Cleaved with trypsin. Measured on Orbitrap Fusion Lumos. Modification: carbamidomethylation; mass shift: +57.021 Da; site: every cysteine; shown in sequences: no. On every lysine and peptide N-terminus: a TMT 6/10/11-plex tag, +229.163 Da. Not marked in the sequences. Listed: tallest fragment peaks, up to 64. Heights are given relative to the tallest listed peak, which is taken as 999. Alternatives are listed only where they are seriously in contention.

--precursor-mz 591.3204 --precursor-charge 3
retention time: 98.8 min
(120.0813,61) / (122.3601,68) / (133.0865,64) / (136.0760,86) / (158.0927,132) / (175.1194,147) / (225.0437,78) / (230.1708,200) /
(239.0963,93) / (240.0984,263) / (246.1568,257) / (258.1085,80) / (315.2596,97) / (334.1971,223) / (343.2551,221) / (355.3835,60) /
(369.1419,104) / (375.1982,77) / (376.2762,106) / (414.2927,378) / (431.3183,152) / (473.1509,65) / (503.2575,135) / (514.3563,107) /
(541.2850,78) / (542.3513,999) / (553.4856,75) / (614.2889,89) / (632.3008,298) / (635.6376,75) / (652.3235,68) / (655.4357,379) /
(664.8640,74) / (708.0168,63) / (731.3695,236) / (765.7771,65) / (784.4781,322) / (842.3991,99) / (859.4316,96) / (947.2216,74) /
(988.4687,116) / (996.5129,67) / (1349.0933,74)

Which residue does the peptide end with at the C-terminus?
R, that is, arginine.

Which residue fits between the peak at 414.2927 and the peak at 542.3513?
The peaks are 128.0586 apart, matching glutamine (Q) with residue mass 128.0586.

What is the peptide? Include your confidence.
IAQLEEQVEQEAR [99%]

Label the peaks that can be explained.
158.09 -> y1-17; 175.12 -> y1; 230.17 -> cleaved tag; 240.10 -> internal EQ-18; 246.16 -> y2; 258.11 -> internal EQ; 315.26 -> a1; 343.26 -> b1; 375.20 -> y3; 414.29 -> b2; 503.26 -> y4; 514.36 -> a3; 542.35 -> b3; 614.29 -> y5-18; 632.30 -> y5; 655.44 -> b4; 731.37 -> y6; 784.48 -> b5; 842.40 -> y7-17; 859.43 -> y7; 988.47 -> y8

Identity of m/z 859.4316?
The annotation at m/z 859.4316 is y7, which stands for the last 7 residues (QVEQEAR), charge 1+.

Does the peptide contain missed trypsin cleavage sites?
There are none.

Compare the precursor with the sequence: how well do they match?
Calculated m/z 591.3178 implies an error of +4.4 ppm.

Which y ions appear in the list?
y1, y2, y3, y4, y5, y6, y7 and y8.